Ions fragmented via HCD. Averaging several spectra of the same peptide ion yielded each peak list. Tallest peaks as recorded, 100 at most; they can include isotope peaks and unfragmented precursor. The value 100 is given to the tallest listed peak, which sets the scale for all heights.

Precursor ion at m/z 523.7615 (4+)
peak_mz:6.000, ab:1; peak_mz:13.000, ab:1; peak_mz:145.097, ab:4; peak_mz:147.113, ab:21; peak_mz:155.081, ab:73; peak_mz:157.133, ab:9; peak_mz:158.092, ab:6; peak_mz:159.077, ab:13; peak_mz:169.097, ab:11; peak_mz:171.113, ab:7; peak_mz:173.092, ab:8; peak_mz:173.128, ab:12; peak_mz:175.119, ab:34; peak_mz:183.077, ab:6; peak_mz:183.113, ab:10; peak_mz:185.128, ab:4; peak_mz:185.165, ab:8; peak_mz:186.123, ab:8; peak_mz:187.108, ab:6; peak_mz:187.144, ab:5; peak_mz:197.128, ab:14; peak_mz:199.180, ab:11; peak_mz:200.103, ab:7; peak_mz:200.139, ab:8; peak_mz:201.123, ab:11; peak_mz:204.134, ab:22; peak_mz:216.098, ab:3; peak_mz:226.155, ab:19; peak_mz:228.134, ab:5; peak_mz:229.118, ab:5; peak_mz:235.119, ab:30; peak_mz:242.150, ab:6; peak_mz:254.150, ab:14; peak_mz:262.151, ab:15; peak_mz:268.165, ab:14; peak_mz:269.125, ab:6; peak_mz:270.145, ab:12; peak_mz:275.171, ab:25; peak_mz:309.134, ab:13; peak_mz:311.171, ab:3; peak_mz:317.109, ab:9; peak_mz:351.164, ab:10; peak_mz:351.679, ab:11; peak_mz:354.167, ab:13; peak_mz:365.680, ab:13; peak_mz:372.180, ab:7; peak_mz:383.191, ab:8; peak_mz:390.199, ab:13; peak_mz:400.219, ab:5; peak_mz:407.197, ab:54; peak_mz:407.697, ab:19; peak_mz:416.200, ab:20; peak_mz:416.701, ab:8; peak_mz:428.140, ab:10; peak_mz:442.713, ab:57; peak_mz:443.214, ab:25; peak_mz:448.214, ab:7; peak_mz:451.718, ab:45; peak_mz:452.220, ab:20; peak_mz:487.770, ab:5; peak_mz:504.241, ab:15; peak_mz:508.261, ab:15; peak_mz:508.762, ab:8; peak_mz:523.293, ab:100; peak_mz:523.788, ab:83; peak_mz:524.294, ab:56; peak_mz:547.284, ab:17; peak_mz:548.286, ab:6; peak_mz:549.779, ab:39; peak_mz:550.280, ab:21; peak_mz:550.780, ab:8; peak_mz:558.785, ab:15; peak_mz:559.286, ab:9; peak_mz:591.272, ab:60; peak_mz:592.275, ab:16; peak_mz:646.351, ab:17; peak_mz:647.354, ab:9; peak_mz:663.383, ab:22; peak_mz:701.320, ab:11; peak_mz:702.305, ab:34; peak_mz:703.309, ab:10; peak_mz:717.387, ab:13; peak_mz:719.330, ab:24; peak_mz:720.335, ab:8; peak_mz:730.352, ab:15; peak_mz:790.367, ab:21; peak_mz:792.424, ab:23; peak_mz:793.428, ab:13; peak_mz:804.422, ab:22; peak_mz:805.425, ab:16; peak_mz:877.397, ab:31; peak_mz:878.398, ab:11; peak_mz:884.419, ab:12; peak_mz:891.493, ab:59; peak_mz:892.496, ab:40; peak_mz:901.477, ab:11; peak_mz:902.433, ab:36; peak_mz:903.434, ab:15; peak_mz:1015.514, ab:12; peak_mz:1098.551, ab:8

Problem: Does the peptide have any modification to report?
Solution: No, there is none to report.

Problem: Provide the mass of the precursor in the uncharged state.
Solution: Subtract 1.00728 from the m/z and multiply the result by 4: 2091.017 Da.

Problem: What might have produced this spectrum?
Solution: HPHMNITALTVSAQSNDAGK (99%)

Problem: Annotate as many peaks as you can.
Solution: 147.113 is y1 | 204.134 is y2 | 275.171 is y3 | 390.199 is y4 | 504.241 is y5 | 591.272 is y6 | 719.330 is y7 | 790.367 is y8 | 877.397 is y9 | 235.119 is b2 | 372.180 is b3 | 309.134 is b5++ | 730.352 is b6 | 365.680 is b6++ | 416.200 is b7++ | 902.433 is b8 | 451.718 is b8++ | 1015.514 is b9 | 508.261 is b9++ | 558.785 is b10++ | 186.123 is y2-H2O | 187.108 is y2-NH3 | 701.320 is y7-H2O | 702.305 is y7-NH3 | 351.164 is y7-H2O++ | 354.167 is b3-H2O | 407.197 is b7-H2O++ | 884.419 is b8-H2O | 442.713 is b8-H2O++ | 1098.551 is b10-H2O | 549.779 is b10-H2O++ | 145.097 is TA-CO internal | 155.081 is TA-H2O internal | 157.133 is AL-CO internal | 159.077 is SA internal | 173.092 is TA internal | 173.128 is TV-CO internal | 183.113 is TV-H2O internal | 185.128 is AL internal | 200.103 is AQ internal | 200.139 is NI-CO internal | 201.123 is TV internal | 216.098 is QS internal | 228.134 is NI internal | 317.109 is SND internal | 400.219 is NITA internal | 407.697 is b7-H2O++ iso1 | 416.701 is b7++ iso1 | 443.214 is b8-H2O++ iso1 | 452.220 is b8++ iso1 | 508.762 is b9++ iso1 | 550.280 is b10-H2O++ iso1 | 550.780 is b10-H2O++ iso2 | 559.286 is b10++ iso1 | 592.275 is y6 iso1 | 703.309 is y7-NH3 iso1 | 720.335 is y7 iso1 | 878.398 is y9 iso1 | 903.434 is b8 iso1

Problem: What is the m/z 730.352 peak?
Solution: m/z 730.352: b6, the first 6 residues (HPHMNI), charge 1+.

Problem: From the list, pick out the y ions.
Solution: y1, y2, y3, y4, y5, y6, y7, y8 and y9.